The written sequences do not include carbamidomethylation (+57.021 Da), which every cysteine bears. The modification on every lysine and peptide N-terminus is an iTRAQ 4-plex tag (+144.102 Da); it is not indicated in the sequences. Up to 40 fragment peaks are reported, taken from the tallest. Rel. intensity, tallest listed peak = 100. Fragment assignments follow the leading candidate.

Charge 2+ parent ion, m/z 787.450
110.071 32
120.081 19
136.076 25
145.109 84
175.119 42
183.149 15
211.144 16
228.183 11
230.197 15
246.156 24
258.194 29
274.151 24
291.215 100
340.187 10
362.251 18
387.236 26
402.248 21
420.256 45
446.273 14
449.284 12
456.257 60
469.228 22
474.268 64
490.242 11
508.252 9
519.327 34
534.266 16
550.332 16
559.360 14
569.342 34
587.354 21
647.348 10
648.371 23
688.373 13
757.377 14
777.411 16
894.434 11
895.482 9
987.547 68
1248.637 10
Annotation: 291.215 -> y1, 145.109 -> tag ion, 987.547 -> y7, 474.268 -> b3, 456.257 -> b3-H2O, 420.256 -> y2, 519.327 -> y3, 569.342 -> b4-H2O, 258.194 -> b1, 387.236 -> b2, 648.371 -> y4, 469.228 -> int(PLEE), 402.248 -> y2-H2O, 587.354 -> b4, 777.411 -> y5, 211.144 -> int(LP), 183.149 -> int(LP-CO), 230.197 -> a1, 559.360 -> a4, 446.273 -> a3, 340.187 -> int(PLE)
Proposed sequence: LESLPLEEVEK
Assignment confidence: confident
Runners-up: none close
Modifications: only the fixed ones
Calculated monoisotopic mass: 1572.8854 Da
Intensity explained: 69%
Backbone bonds with an ion: 9 of 10
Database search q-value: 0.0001
Organism: Mus musculus
Peptide ends: one end was not made by the enzyme
Residues the ladder does not order: P5-L6

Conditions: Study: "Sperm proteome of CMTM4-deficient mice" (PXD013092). The sample material stems from Mus musculus. Conditions of this sample: material: sperm; itraq mix: Cmtm4 knockout and wild type. Peptides were produced with trypsin as the protease. Run on Q Exactive.